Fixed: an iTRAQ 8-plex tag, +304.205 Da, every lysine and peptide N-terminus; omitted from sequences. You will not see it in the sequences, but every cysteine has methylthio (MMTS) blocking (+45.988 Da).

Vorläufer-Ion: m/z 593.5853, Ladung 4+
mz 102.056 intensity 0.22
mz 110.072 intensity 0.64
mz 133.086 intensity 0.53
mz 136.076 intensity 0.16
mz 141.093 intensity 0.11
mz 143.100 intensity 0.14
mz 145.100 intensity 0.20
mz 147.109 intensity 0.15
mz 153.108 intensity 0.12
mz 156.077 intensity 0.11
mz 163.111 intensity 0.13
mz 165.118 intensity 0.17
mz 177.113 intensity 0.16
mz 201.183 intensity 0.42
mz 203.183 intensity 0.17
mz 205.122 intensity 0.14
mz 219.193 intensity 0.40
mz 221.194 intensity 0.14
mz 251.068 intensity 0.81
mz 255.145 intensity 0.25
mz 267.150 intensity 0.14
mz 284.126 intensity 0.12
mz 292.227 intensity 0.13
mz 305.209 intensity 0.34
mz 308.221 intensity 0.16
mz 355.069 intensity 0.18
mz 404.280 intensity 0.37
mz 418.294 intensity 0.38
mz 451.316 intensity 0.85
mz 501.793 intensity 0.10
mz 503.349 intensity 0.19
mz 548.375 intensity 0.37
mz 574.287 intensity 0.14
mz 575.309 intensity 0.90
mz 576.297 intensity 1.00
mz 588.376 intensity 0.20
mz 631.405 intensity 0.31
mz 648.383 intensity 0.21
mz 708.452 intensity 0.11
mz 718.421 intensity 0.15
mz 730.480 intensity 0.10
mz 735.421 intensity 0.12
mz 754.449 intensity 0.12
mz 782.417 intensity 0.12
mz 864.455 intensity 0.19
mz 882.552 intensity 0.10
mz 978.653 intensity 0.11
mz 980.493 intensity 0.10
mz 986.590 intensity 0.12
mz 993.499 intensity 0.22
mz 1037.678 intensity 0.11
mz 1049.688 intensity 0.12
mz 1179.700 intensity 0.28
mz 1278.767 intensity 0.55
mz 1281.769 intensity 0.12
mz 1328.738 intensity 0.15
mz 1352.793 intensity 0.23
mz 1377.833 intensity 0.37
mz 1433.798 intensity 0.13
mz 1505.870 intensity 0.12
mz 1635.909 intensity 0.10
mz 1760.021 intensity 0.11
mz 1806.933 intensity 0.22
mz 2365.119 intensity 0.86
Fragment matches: 451.316 = y1 | 708.452 = y4 | 1179.700 = y8 | 1278.767 = y9 | 1377.833 = y10 | 1635.909 = y12 | 418.294 = b1 | 648.383 = b3 | 735.421 = b4 | 864.455 = b5 | 993.499 = b6 | 782.417 = b11(2+) | 1806.933 = b14 | 102.056 = immonium E | 305.209 = whole tag
Peptide call: ITESEEVVSREVSGIK picked at isotope +1
Conf.: very strong
Other contenders: n/a
Modified residues: only the fixed ones; Molecular formula: C88[13C]14H176N26[15N]2O35; Bond coverage: 11 of 15; Protein match: Prelamin-A/C (LMNA, P02545); Position in protein: 63-78; Precursor neutral mass: 2370.312 Da (M+1 peak)

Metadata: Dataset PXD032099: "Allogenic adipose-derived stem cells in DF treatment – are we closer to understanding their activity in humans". The sample under study is from Homo sapiens. Conditions of this sample: material: wound scraping; clinical group: neuropathic diabetic foot ulcer. The digest was prepared with trypsin. Recorded on Q Exactive. The software merged each recognised isotope cluster into one peak at charge 1.